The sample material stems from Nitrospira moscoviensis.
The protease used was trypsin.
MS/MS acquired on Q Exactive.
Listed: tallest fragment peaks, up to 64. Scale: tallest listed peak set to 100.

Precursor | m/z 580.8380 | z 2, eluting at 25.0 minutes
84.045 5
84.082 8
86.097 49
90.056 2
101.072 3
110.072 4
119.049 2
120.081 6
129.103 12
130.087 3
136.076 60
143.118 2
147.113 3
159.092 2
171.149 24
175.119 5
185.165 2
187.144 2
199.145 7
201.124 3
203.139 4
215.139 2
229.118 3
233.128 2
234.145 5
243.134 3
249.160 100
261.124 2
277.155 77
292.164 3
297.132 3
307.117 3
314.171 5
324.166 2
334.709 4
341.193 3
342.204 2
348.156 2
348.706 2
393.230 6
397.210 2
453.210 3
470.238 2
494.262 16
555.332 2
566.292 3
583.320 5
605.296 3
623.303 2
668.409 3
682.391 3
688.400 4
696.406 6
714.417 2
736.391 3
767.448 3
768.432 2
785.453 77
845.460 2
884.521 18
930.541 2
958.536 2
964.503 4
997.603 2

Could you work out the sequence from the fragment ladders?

From precursor m/z 580.8380 and charge 2+, the neutral mass comes to 1159.661 Da.

Reading from the C-terminal end, the y series starts at water plus a proton (19.018):
y1 90.056: +71.038 = A
y2 203.139: +113.083 = L/I
y ion 688.400: +485.261 = a stretch that the mass alone does not identify
y ion 785.453: +97.053 = P
y ion 884.521: +99.068 = V
y ion 997.603: +113.082 = L/I
From the final y ion to the whole peptide (MH+): 163.07 = Y

Starting from a proton (1.007), the b series reads from the N-terminus:
b2 277.155: +276.148 = a gap that may be L/I + Y (this step gives no order)
b ion 845.460: +568.305 = a stretch that the mass alone does not identify
b ion 958.536: +113.076 = L/I
What is left from the last b ion to MH+ less water: 184.12 = a gap that may be A + L/I (this step gives no order)

The complement of y 688.400 lies 372.18 from b 845.460: a stretch that the mass alone does not identify

The steps fix YLVP{372.18}LLA, where a mass stands for residues that they leave open. I and L are not distinguished.

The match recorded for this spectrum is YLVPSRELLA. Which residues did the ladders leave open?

SRE weighs 372.176, for the gap of 372.18.
The peptide's calculated mass is 1159.660 Da.

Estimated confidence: 0.99
Marked peaks: 90.056 y1 | 203.139 y2 | 688.400 y6 | 785.453 y7 | 393.230 y7^2+ | 884.521 y8 | 997.603 y9 | 277.155 b2 | 845.460 b7 | 958.536 b8 | 767.448 y7-H2O | 768.432 y7-NH3 | 249.160 a2 | 930.541 a8 | 215.139 internal EL-CO | 243.134 internal EL | 341.193 internal PSR | 470.238 internal PSRE | 583.320 internal PSREL | 696.406 internal PSRELL | 84.045 immonium E-H2O | 86.097 immonium L/I | 136.076 immonium Y